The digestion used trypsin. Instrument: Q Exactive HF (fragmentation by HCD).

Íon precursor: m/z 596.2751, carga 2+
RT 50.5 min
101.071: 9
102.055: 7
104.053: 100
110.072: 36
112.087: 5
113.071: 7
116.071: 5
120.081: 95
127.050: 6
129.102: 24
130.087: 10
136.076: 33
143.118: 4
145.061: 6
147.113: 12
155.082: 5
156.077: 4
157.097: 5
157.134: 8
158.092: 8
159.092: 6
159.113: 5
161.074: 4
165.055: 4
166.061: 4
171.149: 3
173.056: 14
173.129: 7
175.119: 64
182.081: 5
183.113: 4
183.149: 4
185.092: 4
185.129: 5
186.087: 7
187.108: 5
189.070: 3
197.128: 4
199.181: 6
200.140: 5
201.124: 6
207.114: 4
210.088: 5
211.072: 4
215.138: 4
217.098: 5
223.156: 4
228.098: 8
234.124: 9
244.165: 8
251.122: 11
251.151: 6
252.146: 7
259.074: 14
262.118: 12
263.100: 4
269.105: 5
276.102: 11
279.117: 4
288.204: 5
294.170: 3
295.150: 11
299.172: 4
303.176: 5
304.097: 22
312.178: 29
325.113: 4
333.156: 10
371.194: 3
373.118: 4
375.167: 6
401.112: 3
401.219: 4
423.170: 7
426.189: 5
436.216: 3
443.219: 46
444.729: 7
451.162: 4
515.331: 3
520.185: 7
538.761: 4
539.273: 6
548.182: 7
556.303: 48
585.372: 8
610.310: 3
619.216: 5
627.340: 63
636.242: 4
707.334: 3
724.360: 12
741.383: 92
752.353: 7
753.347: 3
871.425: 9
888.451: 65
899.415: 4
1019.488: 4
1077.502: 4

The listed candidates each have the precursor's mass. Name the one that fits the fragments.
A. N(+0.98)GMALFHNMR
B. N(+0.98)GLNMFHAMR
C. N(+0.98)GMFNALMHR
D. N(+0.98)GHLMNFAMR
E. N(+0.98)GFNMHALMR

C

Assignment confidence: confident, 99%
Fragment annotation:
104.053  Imm-M
120.081  Imm-F
741.383  y6
888.451  y7
175.119  y1
627.340  y5
556.303  y4
443.219  y3
110.072  Imm-H
312.178  y2
304.097  b3
173.056  b2
724.360  y6-NH3
262.118  internal FN
295.150  y2-NH3
276.102  a3
251.122  internal MF-CO
333.156  internal FNA
871.425  y7-NH3
234.124  internal FN-CO
157.134  internal AL-CO
158.092  y1-NH3
423.170  a4
548.182  b5-NH3
444.729  y7++
186.087  internal NA
145.061  a2
539.273  y4-NH3
426.189  y3-NH3
112.087  Imm-R-NH3
619.216  b6-NH3
269.105  internal MH
185.129  internal AL
1019.488  y8
299.172  internal NAL
279.117  internal MF
538.761  y9++
636.242  b6
451.162  b4
161.074  internal GM-CO
189.070  internal GM
436.216  y7-NH3++
610.310  y5-NH3
371.194  y6++